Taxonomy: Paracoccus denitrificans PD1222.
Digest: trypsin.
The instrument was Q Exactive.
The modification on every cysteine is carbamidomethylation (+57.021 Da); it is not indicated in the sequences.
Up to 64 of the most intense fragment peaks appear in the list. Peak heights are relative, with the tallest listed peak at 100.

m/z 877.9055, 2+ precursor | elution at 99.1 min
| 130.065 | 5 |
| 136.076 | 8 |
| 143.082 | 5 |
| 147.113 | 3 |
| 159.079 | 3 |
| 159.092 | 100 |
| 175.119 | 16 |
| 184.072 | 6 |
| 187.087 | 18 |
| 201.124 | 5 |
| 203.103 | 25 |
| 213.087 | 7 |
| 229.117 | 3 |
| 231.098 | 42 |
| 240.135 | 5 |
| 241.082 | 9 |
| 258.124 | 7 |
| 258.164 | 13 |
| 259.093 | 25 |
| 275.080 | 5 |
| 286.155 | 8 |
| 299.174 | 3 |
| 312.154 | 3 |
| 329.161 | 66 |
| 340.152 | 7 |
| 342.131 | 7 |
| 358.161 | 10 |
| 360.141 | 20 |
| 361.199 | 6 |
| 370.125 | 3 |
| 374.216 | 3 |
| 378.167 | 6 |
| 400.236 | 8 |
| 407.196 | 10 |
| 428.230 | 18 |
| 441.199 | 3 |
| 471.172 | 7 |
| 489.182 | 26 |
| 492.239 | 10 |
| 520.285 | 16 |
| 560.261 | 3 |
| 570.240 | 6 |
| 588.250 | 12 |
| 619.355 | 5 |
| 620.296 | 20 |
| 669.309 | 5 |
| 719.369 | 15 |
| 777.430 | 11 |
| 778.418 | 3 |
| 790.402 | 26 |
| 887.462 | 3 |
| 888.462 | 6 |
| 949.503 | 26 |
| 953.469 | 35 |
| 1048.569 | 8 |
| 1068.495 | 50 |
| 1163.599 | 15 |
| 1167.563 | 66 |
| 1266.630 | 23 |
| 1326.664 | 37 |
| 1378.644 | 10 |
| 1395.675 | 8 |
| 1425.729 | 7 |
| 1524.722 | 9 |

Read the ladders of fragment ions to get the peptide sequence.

The neutral mass of the precursor (m/z 877.9055, 2+) is 1753.796 Da.

y series (read from the C-terminus; start 19.018, water plus a proton):
y1 175.119: +156.101 = R
y2 361.199: +186.080 = W
y3 492.239: +131.040 = M
y4 620.296: +128.057 = Q
y5 719.369: +99.073 = V
y6 790.402: +71.033 = A
y7 953.469: +163.067 = Y
y8 1068.495: +115.026 = D
y9 1167.563: +99.068 = V
y10 1266.630: +99.067 = V
y11 1395.675: +129.045 = E
y12 1524.722: +129.047 = E
Going from the last y ion to the whole peptide (MH+): 230.08 = a gap that fits E + T (order open)

b ladder, read from the N-terminal end, beginning with a proton (1.007):
b2 231.098: +230.091 = a gap that fits E + T, or M + V (order open)
b3 360.141: +129.043 = E
b4 489.182: +129.041 = E
b5 588.250: +99.068 = V

Partial sequence: [gap 230.091]EEVVDYAVQMWR.

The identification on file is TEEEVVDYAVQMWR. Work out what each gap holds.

TE weighs 230.090, for the gap of 230.091.
Its calculated mass is 1753.798 Da, and the precursor gives 1753.796.

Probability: 99%
Fragment assignments:
136.076 imm. Y
159.092 imm. W
175.119 y1
201.124 internal-EV-CO
203.103 a2
213.087 b2-H2O
229.117 internal-EV
231.098 b2
241.082 internal-EE-H2O
259.093 internal-EE
299.174 internal-AVQ
340.152 internal-EEV-H2O
342.131 b3-H2O
358.161 internal-EEV
360.141 b3
361.199 y2
378.167 internal-VDY
471.172 b4-H2O
489.182 b4
492.239 y3
560.261 a5
570.240 b5-H2O
588.250 b5
620.296 y4
669.309 b6-H2O
719.369 y5
790.402 y6
953.469 y7
1068.495 y8
1167.563 y9
1266.630 y10
1378.644 y11-NH3
1395.675 y11
1524.722 y12
Probable second peptide in the scan: AAWVYDVATGTVLMEK (2+), giving b2 143.082, y1 147.113, b3 329.161, y3 407.196, b4 428.230, y4 520.285, y9 949.503, y10 1048.569, y11 1163.599, y12 1326.664, y13 1425.729